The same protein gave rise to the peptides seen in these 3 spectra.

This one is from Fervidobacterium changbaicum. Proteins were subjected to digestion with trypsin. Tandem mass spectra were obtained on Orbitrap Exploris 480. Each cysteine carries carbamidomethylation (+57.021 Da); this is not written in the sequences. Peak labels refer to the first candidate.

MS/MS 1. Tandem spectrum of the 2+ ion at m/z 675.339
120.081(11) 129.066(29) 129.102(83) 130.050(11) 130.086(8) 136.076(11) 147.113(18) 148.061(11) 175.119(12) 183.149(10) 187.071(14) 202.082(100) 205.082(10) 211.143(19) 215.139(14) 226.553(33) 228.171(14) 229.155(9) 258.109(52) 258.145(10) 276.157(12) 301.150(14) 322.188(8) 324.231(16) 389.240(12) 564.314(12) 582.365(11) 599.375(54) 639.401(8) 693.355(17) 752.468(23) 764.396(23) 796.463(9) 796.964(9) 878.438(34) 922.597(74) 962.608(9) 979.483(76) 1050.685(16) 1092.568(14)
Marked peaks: [(175.119, "y1 +R"), (322.188, "y2 +F"), (564.314, "y4 +EL"), (693.355, "y5 +E"), (764.396, "y6 +A"), (878.438, "y7 +N"), (979.483, "y8 +T"), (1092.568, "y9 +I"), (129.066, "b2 +AG"), (258.109, "b3 +E"), (120.081, "imm. F")]
Candidates:
#1 AGEITNAEELFR (0.99)

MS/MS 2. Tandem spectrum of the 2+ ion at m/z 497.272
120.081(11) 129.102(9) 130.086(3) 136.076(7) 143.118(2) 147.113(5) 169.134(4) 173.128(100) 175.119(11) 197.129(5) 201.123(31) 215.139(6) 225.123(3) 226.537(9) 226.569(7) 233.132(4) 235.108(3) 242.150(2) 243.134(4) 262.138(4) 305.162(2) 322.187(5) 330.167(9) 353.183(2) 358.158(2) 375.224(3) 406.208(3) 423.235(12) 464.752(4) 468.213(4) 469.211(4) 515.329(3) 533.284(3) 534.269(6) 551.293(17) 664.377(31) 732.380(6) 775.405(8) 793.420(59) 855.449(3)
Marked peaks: [(175.119, "y1 +R"), (322.187, "y2 +F"), (423.235, "y3 +T"), (551.293, "y4 +Q"), (664.377, "y5 +L"), (793.420, "y6 +E"), (201.123, "b2 +SL"), (330.167, "b3 +E"), (305.162, "y2-NH3"), (406.208, "y3-NH3"), (533.284, "y4-H2O"), (534.269, "y4-NH3"), (775.405, "y6-H2O"), (173.128, "a2"), (215.139, "int. LE-CO"), (225.123, "int. LE-H2O"), (242.150, "int. LQ"), (243.134, "int. LE"), (120.081, "imm. F")]
Candidates:
#1 SLELQTFR (0.99)

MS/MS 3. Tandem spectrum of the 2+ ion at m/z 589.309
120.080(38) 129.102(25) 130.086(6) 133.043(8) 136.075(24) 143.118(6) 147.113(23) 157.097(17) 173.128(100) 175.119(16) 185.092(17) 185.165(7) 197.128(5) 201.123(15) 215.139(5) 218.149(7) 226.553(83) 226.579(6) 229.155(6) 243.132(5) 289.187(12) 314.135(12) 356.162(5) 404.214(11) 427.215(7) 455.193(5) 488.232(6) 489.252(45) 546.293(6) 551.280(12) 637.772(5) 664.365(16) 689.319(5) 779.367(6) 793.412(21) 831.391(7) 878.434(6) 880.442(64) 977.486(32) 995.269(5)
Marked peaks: [(147.113, "y1 +K"), (218.149, "y2 +A"), (289.187, "y3 +A"), (404.214, "y4 +D"), (551.280, "y5 +F"), (664.365, "y6 +L"), (793.412, "y7 +E"), (880.442, "y8 +S"), (977.486, "y9 +P"), (489.252, "y9^2"), (201.123, "b2 +SI"), (129.102, "y1-H2O"), (130.086, "y1-NH3"), (173.128, "a2"), (157.097, "int. PS-CO"), (185.092, "int. PS"), (215.139, "int. EL-CO"), (243.132, "int. EL"), (314.135, "int. PSE"), (689.319, "int. PSELFD"), (120.080, "imm. F")]
Candidates:
#1 SIPSELFDAAK (0.99)

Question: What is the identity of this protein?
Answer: Carbohydrate ABC transporter permease (CBS1_09110, A0AAE5XDI3).

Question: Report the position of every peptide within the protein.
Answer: AGEITNAEELFR (409-420), SLELQTFR (426-433), SIPSELFDAAK (604-614).

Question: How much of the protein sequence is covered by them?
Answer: The covered part amounts to 31 of 716 residues (4%).